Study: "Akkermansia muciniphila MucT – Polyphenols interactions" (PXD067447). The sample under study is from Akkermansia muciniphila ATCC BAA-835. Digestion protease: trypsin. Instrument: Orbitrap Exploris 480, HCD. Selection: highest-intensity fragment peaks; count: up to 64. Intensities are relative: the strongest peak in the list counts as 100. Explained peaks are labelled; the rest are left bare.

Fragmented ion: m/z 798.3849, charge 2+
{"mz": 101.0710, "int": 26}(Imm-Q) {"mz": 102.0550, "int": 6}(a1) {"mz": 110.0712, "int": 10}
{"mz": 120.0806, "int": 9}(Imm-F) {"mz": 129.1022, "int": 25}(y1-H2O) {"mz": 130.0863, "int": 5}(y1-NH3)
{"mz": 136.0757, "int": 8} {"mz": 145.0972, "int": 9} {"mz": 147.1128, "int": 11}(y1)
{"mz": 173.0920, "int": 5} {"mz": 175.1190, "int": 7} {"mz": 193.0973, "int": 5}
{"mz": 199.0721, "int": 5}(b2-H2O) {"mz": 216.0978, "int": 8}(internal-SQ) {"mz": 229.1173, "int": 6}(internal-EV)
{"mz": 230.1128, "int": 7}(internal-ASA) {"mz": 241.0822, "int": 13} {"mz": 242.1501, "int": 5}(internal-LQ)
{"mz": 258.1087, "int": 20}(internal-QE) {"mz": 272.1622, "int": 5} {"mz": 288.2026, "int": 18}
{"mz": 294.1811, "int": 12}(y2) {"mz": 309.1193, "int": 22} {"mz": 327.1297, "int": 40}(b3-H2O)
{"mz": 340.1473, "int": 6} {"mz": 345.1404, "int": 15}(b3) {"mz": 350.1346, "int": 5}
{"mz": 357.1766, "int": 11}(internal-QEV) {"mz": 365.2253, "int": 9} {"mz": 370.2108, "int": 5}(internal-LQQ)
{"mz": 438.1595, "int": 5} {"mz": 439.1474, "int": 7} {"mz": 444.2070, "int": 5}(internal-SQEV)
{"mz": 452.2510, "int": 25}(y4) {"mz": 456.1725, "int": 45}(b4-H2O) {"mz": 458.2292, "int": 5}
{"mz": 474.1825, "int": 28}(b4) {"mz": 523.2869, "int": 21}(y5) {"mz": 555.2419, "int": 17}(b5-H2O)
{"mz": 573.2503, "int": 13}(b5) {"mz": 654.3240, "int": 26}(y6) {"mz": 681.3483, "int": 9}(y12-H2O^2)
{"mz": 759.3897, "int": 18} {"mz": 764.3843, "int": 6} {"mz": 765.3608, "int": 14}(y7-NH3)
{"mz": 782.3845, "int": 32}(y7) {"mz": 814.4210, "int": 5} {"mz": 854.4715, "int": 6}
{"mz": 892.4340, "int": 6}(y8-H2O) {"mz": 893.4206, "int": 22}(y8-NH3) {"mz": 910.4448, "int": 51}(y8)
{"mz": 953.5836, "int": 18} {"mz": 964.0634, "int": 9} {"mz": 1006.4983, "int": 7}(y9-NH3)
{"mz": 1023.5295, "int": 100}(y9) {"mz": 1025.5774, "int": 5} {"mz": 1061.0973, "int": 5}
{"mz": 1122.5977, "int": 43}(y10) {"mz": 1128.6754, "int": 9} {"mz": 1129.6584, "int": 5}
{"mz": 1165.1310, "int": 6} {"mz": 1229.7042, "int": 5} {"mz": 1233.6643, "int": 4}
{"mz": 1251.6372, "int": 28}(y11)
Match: ESQEVLQQMASAFK (confidence 0.90)
PTMs: none
Molecular formula: C68H110N18O24S
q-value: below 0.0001
Protein's organism: Akkermansia muciniphila